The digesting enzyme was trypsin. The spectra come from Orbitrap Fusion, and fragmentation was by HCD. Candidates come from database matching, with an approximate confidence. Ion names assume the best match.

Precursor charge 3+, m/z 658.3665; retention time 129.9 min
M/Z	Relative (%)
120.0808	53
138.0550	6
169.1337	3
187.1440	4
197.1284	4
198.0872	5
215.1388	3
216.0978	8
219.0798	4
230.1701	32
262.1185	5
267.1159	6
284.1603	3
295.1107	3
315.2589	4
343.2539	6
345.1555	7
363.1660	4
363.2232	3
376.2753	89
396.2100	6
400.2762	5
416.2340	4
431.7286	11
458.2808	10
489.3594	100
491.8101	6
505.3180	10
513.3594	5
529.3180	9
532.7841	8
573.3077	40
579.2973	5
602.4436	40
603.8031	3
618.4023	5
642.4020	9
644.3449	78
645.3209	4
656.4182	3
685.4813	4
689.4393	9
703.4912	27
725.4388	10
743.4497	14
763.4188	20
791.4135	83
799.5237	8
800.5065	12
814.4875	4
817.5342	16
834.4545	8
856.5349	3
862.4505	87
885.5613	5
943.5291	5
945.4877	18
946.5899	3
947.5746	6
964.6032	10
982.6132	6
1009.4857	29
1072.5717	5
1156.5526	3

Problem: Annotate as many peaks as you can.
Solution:
* 376.2753 = y1
* 489.3594 = y2
* 602.4436 = y3
* 703.4912 = y4
* 817.5342 = y5
* 964.6032 = y6
* 343.2539 = b1
* 458.2808 = b2
* 573.3077 = b3
* 644.3449 = b4
* 791.4135 = b5
* 862.4505 = b6
* 1009.4857 = b7
* 1156.5526 = b8
* 685.4813 = y4-H2O
* 799.5237 = y5-H2O
* 800.5065 = y5-NH3
* 946.5899 = y6-H2O
* 947.5746 = y6-NH3
* 945.4877 = b7-CH4SO
* 315.2589 = a1
* 763.4188 = a5
* 834.4545 = a6
* 187.1440 = internal TL-CO
* 197.1284 = internal TL-H2O
* 198.0872 = internal NT-H2O
* 215.1388 = internal TL
* 216.0978 = internal NT
* 219.0798 = internal AM(ox)
* 262.1185 = internal FN
* 267.1159 = internal M(ox)F-CO
* 295.1107 = internal M(ox)F
* 345.1555 = internal FNT-H2O
* 363.1660 = internal FNT
* 120.0808 = imm. F
* 230.1701 = whole tag

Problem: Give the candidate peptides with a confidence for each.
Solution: (tmt)-IDDAFAM(ox)FNTLLK(tmt) (confident, 99%)